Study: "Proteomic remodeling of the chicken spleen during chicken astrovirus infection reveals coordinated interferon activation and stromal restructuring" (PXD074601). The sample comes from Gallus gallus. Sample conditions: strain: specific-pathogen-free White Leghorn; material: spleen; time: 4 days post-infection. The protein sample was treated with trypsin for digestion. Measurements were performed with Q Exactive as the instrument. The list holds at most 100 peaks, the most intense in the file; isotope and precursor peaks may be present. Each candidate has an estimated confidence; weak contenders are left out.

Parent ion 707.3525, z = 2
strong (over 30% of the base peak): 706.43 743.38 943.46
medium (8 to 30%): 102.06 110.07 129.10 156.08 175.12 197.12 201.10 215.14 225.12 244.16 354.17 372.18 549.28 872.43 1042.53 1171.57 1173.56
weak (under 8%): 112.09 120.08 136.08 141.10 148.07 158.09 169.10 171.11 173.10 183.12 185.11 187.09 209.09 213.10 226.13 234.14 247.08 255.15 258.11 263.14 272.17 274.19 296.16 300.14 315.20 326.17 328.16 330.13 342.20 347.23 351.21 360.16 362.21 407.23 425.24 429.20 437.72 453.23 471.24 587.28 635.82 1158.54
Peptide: ELEVAEPGGGSGGVR - 99%
Modified residues: none | Matched intensity: 48% | Protein: Hsp90 co-chaperone Cdc37 (CDC37, A0A8V0XA63) | Order not shown by the fragments: E1-L2, P7-G13
Fragment matches: y1 = 175.12, y2 = 274.19, y9 = 743.38, y10 = 872.43, y11 = 943.46, y12 = 1042.53, y13 = 1171.57, b3 = 372.18, b4 = 471.24, y1-17 = 158.09, b2-18 = 225.12, b3-18 = 354.17, b4-18 = 453.23, a1 = 102.06, a2 = 215.14, VA internal = 171.11, LEV internal = 342.20, EVAE internal = 429.20, R-17 immonium = 112.09